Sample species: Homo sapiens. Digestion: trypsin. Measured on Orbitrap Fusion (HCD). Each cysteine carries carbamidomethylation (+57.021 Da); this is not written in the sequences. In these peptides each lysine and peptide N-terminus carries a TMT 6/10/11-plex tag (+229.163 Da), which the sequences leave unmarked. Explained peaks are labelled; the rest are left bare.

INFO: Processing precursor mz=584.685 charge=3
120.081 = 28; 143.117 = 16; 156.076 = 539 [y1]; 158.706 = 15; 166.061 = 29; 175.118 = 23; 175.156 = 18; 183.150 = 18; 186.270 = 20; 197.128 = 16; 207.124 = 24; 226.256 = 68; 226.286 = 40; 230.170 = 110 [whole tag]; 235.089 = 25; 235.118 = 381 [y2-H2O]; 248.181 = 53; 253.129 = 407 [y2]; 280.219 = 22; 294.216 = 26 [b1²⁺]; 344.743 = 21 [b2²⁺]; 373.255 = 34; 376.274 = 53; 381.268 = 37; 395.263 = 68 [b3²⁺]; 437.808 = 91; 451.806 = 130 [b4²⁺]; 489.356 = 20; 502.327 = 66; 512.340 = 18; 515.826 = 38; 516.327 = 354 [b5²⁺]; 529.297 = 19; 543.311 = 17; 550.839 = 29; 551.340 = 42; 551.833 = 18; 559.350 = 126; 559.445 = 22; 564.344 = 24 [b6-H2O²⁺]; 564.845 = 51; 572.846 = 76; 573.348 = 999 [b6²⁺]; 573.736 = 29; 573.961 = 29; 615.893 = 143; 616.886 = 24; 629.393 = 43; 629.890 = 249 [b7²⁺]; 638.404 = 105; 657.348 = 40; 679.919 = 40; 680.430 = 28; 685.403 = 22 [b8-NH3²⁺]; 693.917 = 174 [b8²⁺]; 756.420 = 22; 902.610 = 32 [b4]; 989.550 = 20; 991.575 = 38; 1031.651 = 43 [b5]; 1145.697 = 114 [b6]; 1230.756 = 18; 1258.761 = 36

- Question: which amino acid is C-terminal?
  Histidine, H.

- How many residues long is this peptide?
  Its length is 11 residues.

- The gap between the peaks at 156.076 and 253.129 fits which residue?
  The gap amounts to 97.053; the matching residue is proline (P) at residue mass 97.053.

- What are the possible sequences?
  KTTIENIQLPH (99%)

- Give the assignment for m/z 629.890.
  Ion b7²⁺ is the peak at m/z 629.890: the first 7 residues (KTTIENI), charge 2+.